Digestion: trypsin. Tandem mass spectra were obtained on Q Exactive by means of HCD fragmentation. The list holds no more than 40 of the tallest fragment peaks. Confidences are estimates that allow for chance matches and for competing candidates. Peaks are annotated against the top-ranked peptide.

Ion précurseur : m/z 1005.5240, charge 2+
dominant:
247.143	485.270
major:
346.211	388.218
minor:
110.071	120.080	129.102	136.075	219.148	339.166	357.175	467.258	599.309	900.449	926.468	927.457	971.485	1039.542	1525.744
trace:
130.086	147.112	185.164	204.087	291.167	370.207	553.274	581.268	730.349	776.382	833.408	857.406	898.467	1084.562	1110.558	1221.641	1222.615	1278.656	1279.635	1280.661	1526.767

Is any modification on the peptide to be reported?
No, nothing to report.

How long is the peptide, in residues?
20 residues.

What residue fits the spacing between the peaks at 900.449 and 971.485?
The two peaks differ by 71.036; this matches alanine (A), residue mass 71.037.

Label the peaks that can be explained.
147.112 y1 | 291.167 y3 | 388.218 y4 | 485.270 y5 | 599.309 y6 | 730.349 y7 | 900.449 y9 | 971.485 y10 | 1084.562 y11 | 1221.641 y12 | 1278.656 y13 | 776.382 y16++ | 247.143 b2 | 346.211 b3 | 926.468 b9 | 1039.542 b10 | 129.102 y1-H2O | 130.086 y1-NH3 | 370.207 y4-H2O | 467.258 y5-H2O | 219.148 a2 | 339.166 PPGS internal | 110.071 imm H | 120.080 imm F

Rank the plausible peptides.
VFVLGESGHIAGIMNPPGSK (99%)